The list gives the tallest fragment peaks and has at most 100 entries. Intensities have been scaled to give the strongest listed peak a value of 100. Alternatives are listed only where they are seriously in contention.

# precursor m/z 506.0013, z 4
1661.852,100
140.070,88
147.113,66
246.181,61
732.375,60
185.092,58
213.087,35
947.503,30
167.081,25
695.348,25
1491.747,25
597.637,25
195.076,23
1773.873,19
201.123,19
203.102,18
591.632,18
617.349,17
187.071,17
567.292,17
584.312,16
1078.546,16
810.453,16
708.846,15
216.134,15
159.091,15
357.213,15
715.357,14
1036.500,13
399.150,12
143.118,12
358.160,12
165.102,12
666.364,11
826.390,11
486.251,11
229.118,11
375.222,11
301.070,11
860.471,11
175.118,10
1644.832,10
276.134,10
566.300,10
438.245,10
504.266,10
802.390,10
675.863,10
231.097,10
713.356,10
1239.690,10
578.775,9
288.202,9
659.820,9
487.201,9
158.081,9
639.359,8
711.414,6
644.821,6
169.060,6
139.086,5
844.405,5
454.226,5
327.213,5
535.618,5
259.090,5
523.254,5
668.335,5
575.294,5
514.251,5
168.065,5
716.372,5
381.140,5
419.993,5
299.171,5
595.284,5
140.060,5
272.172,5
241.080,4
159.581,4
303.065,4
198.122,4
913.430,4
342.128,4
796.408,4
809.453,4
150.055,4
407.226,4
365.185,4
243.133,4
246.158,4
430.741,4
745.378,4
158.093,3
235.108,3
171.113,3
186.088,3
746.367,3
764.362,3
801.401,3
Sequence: ETEGLRQEMSKDLEEVK (prob. 99%)
Mods: none
Chemical formula: C83H141N23O33S
Precursor mass error: -1.1 ppm
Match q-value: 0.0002
From protein: Apolipoprotein A-I (APOA1, P02647)
Location: 102-118
Measured neutral mass: 2019.976 Da
Annotation:
143.118 GL-CO internal
147.113 y1
169.060 EG-H2O internal
171.113 GL internal
187.071 EG internal
198.122 SK-H2O internal
201.123 DL-CO internal
203.102 a2
213.087 b2-H2O
216.134 SK internal
229.118 DL internal
231.097 b2
241.080 EE-H2O internal
243.133 LE internal
246.181 y2
259.090 EE internal
327.213 GLR internal
342.128 b3-H2O
357.213 y3-H2O
358.160 DLE internal
375.222 y3
399.150 b4-H2O
430.741 y7^2+
486.251 y4-H2O
487.201 DLEE internal
504.266 y4
535.618 y13^3+
597.637 y15^3+
617.349 y5
715.357 y6-NH3
732.375 y6
860.471 y7
947.503 y8
1078.546 y9
1491.747 y12
1644.832 y14-NH3
1661.852 y14
1773.873 y15-NH3

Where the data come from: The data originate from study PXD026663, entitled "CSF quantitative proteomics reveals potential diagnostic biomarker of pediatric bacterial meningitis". In terms of species, the sample is from Homo sapiens. Experimental condition: material: cerebrospinal fluid. enzyme=trypsin. Note that the instrument was Q Exactive. These are deconvoluted peaks, so an ion of higher charge, the precursor included, can appear at its 1+ m/z.